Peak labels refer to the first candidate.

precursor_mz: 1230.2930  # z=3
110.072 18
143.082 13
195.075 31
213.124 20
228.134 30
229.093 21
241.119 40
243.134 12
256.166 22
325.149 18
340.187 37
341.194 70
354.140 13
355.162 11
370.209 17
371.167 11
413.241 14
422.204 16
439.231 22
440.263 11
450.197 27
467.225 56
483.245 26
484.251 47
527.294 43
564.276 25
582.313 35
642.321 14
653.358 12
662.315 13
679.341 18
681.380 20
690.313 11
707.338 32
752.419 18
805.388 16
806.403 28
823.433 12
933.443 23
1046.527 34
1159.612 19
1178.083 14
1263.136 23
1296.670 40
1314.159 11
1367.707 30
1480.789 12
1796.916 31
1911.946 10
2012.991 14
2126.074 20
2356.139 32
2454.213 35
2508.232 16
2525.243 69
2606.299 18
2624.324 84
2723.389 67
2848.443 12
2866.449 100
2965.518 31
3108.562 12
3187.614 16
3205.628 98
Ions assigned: y3 +HGK at 341.19; y4 +V at 440.26; y5 +S at 527.29; y6 +D at 642.32; y7 +Y at 805.39; y8 +Q at 933.44; y8++ at 467.23; y9 +L at 1046.53; y10 +L at 1159.61; y11 +H at 1296.67; y12 +A at 1367.71; y13 +L at 1480.79; y16 +ANM at 1796.92; y17 +D at 1911.95; y18 +T at 2012.99; y19 +L at 2126.07; y21++ +ND at 1178.08; y22 +V at 2454.21; y23 +A at 2525.24; y23++ at 1263.14; y24 +V at 2624.32; y25 +V at 2723.39; y26 +E[+14.0157] at 2866.45; y27 +V at 2965.52; y28 +E[+14.0157] at 3108.56; y29 +P at 3205.63; b2 +AA at 143.08; b3 +L at 256.17; b4 +N at 370.21; b5 +N at 484.25; b8 +PE[+14.0157]V at 823.43; y23-NH3 at 2508.23; y24-H2O at 2606.30; y26-H2O at 2848.44; y29-H2O at 3187.61; b6-NH3 at 564.28; b7-NH3 at 707.34; internal PE[+14.0157]-CO at 213.12; internal LN at 228.13; internal NN at 229.09; internal PE[+14.0157] at 241.12; internal E[+14.0157]V at 243.13; internal PE[+14.0157]V at 340.19; internal NPE[+14.0157] at 355.16; internal E[+14.0157]VVA at 413.24; internal LNNP at 439.23; internal PE[+14.0157]VE[+14.0157] at 483.25; internal PE[+14.0157]VE[+14.0157]V at 582.31; internal PE[+14.0157]VE[+14.0157]VV at 681.38; H immonium at 110.07
Putative IDs:
* AALNNPE[+14.0157]VE[+14.0157]VVAVNDLTDANMLAHLLQYDSVHGK (0.90)
PTMs: methylation on E7 and methylation on E9
Monoisotopic mass: 3687.8567 Da
Mass error: +0.1 ppm
Share of listed intensity explained: 85%
Neutral mass: 3687.857 Da

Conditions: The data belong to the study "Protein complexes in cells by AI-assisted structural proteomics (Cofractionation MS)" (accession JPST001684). The origin of the sample is Bacillus subtilis subsp. subtilis str. 168. Digestion enzyme: trypsin. Instrument = Q Exactive.